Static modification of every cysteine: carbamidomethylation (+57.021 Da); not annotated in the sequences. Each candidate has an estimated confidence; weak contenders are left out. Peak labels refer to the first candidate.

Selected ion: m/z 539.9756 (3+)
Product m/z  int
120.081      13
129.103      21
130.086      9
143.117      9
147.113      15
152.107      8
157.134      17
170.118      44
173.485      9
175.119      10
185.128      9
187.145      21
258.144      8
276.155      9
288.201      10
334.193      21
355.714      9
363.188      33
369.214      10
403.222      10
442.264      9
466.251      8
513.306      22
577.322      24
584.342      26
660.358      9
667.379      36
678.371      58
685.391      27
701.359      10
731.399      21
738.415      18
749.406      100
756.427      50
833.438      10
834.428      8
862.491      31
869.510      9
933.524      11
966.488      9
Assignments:
* 147.113 = y1
* 276.155 = y2
* 363.188 = y3
* 577.322 = y4
* 678.371 = y5
* 749.406 = y6
* 862.491 = y7
* 933.524 = y8
* 442.264 = b4
* 513.306 = b5
* 584.342 = b6
* 685.391 = b7
* 756.427 = b8
* 869.510 = b9
* 129.103 = y1-H2O
* 130.086 = y1-NH3
* 258.144 = y2-H2O
* 660.358 = y5-H2O
* 731.399 = y6-H2O
* 667.379 = b7-H2O
* 334.193 = b7-H2O 2+
* 738.415 = b8-H2O
* 157.134 = int. AL-CO
* 185.128 = int. AL
* 403.222 = int. TK[hydroxyisobutyryl]S
Suggested sequence: KLEAAATALATK[hydroxyisobutyryl]SEK
Confidence: 90%
Modified residues: hydroxyisobutyrylation on K12
Elemental formula: C70H124N18O25
Monoisotopic mass: 1616.8985 Da
Precursor error: +4.0 ppm

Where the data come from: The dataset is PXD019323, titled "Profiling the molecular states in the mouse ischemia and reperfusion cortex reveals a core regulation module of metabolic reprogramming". Species sampled: Mus musculus. Proteolysis: trypsin. Acquired on Q Exactive Plus with HCD.